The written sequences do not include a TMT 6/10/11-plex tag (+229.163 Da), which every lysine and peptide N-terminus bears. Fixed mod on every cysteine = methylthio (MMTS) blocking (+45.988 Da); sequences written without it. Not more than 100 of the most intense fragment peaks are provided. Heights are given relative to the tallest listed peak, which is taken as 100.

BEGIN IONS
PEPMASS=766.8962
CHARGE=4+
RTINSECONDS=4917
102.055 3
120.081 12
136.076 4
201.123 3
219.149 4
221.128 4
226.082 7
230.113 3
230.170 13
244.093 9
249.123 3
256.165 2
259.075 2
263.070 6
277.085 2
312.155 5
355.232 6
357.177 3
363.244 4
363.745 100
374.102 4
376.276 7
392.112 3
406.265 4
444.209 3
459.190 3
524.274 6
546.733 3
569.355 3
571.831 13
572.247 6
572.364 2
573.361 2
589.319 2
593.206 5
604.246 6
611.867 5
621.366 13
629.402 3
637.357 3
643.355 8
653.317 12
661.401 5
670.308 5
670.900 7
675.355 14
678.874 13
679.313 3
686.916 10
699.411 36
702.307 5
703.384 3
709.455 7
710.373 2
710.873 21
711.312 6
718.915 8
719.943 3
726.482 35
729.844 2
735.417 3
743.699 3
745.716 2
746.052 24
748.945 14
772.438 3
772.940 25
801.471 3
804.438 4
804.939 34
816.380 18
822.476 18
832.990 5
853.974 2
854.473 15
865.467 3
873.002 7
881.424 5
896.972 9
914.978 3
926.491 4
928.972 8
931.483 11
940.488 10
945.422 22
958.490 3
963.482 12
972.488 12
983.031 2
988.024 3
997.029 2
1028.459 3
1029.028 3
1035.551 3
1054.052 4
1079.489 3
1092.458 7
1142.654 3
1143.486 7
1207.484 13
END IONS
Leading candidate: FM(ox)EYEM(ox)DLTFVGVVGMLDPPRK (0.99)
Mods: oxidation on M2 and oxidation on M6; Monoisotopic mass: 3063.5525 Da; Mass error: +1.0 ppm; Explained intensity: 50%; Cleavages seen: 15 of 21; Protein match: Sarcoplasmic/endoplasmic reticulum calcium ATPase 1 (Atp2a1, Q8R429); Protein positions: 584-605; Neutral mass: 3063.556 Da
Ions assigned:
102.06	immonium E
120.08	immonium F
136.08	immonium Y
221.13	internal TF-CO
230.17	tag ion
249.12	internal TF
256.17	internal VGV
259.08	internal M(ox)E-H2O
263.07	internal M(ox)D
277.09	internal M(ox)E
355.23	y4-NH3++
363.75	y4++
374.10	internal EM(ox)D-H2O
376.28	y1
392.11	internal EM(ox)D
524.27	b2
571.83	y8++
589.32	b3-CH4SO
621.37	y9++
653.32	b3
670.90	y10++
699.41	y11++
709.46	y4-NH3
726.48	y4
748.95	y12++
816.38	b4
822.48	y13++
873.00	y14++
881.42	b5-CH4SO
945.42	b5
1028.46	b6-CH4SO
1092.46	b6
1142.65	y8
1143.49	b7-CH4SO
1207.48	b7

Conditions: Organism(s): Mus musculus. Sample details: strain: C57BL/6J; material: quadriceps muscle; extract: TiO2 phosphopeptide enrichment (acetyl-lysine flow-through); sex: male; mixed groups: young, aged, aged + Corylin, pooled reference. The proteins had been digested by trypsin. MS instrument: Orbitrap Fusion Lumos.